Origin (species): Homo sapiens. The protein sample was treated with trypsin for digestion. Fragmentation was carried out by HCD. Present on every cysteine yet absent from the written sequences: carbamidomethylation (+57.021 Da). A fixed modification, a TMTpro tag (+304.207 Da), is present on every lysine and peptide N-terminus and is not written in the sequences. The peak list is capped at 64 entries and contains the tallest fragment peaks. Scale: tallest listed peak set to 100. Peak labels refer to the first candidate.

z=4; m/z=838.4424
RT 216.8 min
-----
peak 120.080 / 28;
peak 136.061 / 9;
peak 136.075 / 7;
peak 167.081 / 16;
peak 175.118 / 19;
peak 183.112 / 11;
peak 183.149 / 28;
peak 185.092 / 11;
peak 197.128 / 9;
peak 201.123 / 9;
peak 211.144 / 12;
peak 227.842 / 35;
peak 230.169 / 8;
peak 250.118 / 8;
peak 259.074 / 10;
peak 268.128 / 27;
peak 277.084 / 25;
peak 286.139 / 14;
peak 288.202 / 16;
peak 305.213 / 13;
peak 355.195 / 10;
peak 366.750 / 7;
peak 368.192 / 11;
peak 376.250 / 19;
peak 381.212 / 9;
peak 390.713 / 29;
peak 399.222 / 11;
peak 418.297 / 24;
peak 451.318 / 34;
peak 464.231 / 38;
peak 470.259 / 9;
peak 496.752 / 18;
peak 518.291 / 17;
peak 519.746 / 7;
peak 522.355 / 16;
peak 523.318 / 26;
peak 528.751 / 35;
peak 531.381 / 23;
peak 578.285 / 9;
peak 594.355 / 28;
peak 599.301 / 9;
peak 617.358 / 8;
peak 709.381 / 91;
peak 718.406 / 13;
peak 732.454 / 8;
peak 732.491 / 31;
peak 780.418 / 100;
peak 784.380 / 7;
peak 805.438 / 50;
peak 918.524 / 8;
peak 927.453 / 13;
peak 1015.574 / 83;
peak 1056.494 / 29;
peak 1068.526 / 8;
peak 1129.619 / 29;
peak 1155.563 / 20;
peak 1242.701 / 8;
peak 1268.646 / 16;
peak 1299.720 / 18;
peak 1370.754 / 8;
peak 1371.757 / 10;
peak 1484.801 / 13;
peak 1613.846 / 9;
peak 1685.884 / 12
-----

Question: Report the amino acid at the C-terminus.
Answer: Arginine, i.e. R.

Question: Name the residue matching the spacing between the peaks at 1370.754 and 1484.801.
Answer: Between the peaks lies a gap of 114.047, matching asparagine (N), for which the residue mass is 114.043.

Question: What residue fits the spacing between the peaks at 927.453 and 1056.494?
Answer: Between the peaks lies a gap of 129.041, matching glutamate (E), for which the residue mass is 129.043.

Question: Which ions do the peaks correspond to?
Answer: [(175.118, "y1 +R"), (288.202, "y2 +L"), (518.291, "y4 +TE"), (617.358, "y5 +V"), (718.406, "y6 +T"), (805.438, "y7 +S"), (918.524, "y8 +I"), (1015.574, "y9 +P"), (1129.619, "y10 +N"), (1242.701, "y11 +L"), (1299.720, "y12 +G"), (1370.754, "y13 +A"), (1484.801, "y14 +N"), (1613.846, "y15 +E"), (376.250, "b1 +A"), (523.318, "b2 +F"), (594.355, "b3 +A"), (709.381, "b4 +D"), (780.418, "b5 +A"), (927.453, "b6 +M(ox)"), (1056.494, "b7 +E"), (1155.563, "b8 +V"), (1268.646, "b9 +I"), (167.081, "internal-PS-H2O"), (183.112, "internal-IS-H2O"), (183.149, "internal-IP-CO"), (185.092, "internal-PS"), (201.123, "internal-IS"), (211.144, "internal-IP"), (259.074, "internal-M(ox)E-H2O"), (268.128, "internal-PST-H2O"), (277.084, "internal-M(ox)E"), (286.139, "internal-PST"), (399.222, "internal-IPST"), (470.259, "internal-PSTLA"), (599.301, "internal-PSTLAE"), (120.080, "immonium F"), (305.213, "cleaved tag"), (1371.757, "y13 isotope")]

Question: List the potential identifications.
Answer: AFADAM(ox)EVIPSTLAENAGLNPISTVTELR, probability 0.99

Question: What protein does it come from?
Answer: T-complex protein 1 subunit delta (CCT4, P50991), residues 453 to 481.

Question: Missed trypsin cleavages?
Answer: Missed sites: 0.

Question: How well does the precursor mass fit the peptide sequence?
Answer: Theory gives m/z 838.4423; the error is then +0.1 ppm.